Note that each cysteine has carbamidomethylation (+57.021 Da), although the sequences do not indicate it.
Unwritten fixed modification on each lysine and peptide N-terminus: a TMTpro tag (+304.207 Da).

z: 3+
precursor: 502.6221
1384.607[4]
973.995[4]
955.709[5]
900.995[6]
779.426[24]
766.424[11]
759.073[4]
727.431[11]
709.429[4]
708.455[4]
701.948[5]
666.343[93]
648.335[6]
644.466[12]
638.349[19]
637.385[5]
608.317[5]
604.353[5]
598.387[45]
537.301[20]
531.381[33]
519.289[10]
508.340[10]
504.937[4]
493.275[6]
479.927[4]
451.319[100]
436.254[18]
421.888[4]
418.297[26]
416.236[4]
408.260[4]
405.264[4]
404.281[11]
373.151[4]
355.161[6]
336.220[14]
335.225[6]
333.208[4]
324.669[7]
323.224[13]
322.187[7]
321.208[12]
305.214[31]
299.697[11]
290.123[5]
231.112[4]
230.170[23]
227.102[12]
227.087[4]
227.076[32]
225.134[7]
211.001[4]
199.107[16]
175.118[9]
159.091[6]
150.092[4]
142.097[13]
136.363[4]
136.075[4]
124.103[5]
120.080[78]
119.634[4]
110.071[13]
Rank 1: MTELEFK [99%]
PTMs: only the fixed ones; Formula: C56[13C]14H114N10[15N]4O19S; Calculated mass: 1504.8456 Da; Matched intensity: 53%; Bonds covered: 6 of 6; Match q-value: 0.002; Order not fixed by the main ion series: none
Annotation: 120.080 is Imm-F; 299.697 is y2 2+; 305.214 is intact tag; 408.260 is a1; 436.254 is b1; 451.319 is y1; 519.289 is b2-H2O; 537.301 is b2; 598.387 is y2; 638.349 is a3; 648.335 is b3-H2O; 666.343 is b3; 727.431 is y3; 779.426 is b4

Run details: Digestion was done with trypsin. Spectrometer: Orbitrap Exploris 480. The peak lists were processed by MaxQuant, which moves fragments of known charge to their 1+ m/z.